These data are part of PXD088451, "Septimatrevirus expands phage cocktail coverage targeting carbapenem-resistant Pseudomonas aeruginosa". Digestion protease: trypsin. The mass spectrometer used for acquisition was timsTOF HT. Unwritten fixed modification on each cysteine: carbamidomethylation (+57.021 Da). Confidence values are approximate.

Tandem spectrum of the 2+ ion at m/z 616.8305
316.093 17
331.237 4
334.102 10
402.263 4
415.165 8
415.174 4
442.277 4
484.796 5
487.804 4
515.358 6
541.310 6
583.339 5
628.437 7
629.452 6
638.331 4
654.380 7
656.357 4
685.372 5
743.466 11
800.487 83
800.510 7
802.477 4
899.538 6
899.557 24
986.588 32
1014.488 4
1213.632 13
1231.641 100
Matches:
1. DMSVGDLLALAK	99%
Mods: none
Molecular formula: C53H93N13O18S
Calculated monoisotopic mass: 1231.6482 Da
Share of listed intensity explained: 53%
Cleavages seen: 7 of 11
Assignments:
316.093 17 b3-H2O
331.237 4 y3
334.102 10 b3
402.263 4 ?
415.165 8 b4-H2O
415.174 4 ?
442.277 4 ?
484.796 5 y10-H2O++
487.804 4 ?
515.358 6 y5
541.310 6 ?
583.339 5 ?
628.437 7 y6
629.452 6 ?
638.331 4 ?
654.380 7 ?
656.357 4 ?
685.372 5 ?
743.466 11 y7
800.487 83 y8
800.510 7 ?
802.477 4 ?
899.538 6 ?
899.557 24 y9
986.588 32 y10
1014.488 4 ?
1213.632 13 ?
1231.641 100 ?